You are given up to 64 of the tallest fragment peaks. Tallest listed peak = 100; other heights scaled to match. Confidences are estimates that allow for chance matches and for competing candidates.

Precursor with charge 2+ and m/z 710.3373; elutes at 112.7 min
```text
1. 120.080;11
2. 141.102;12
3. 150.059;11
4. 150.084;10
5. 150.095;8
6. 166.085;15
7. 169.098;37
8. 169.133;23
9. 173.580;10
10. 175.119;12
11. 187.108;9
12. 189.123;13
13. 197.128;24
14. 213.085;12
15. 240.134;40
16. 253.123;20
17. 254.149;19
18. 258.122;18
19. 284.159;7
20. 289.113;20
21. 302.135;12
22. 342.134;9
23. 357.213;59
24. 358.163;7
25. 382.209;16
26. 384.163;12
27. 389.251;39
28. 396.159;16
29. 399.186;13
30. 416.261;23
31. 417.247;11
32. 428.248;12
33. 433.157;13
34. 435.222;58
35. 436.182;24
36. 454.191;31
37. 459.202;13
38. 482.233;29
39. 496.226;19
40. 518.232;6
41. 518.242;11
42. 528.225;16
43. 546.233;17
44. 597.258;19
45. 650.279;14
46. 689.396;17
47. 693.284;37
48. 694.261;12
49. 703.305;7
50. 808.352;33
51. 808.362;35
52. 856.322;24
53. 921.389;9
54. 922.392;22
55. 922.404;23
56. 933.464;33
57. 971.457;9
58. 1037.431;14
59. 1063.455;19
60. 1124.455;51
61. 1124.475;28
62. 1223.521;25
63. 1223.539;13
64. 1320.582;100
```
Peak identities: 175.119 (y1), 482.233 (y4), 597.258 (y5), 808.362 (y7), 922.404 (y8), 1037.431 (y9), 1124.455 (y10), 1223.521 (y11), 1320.582 (y12), 197.128 (b2), 693.284 (y6-H2O), 921.389 (b9-NH3), 169.133 (a2), 284.159 (int(PVS)), 302.135 (int(VSD)), 399.186 (int(PVSD))
First choice: VPVSDNPNDGSYR
Reliability: probable, 90%
Competing matches: none found
Mods: none
Formula: C59H90N18O23
Share of listed intensity explained: 32%
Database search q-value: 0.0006
Protein match: Maltose/maltodextrin transport system permease protein (APY09_06050, A0A0V8RSE6)
Residues: 210-222
Taxon: Schaalia odontolytica
Observed mass: 1418.660 Da
Stretches of unproven order: P7-N8, G10-Y12

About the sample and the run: Sample from Schaalia odontolytica. Recorded for this sample: material: cell wall; medium: brain heart infusion (BHI) broth; time: 24 h growth; extract: mutanolysin-released cell wall proteins. The peptides come from proteins digested with trypsin. The instrument used was Orbitrap Fusion.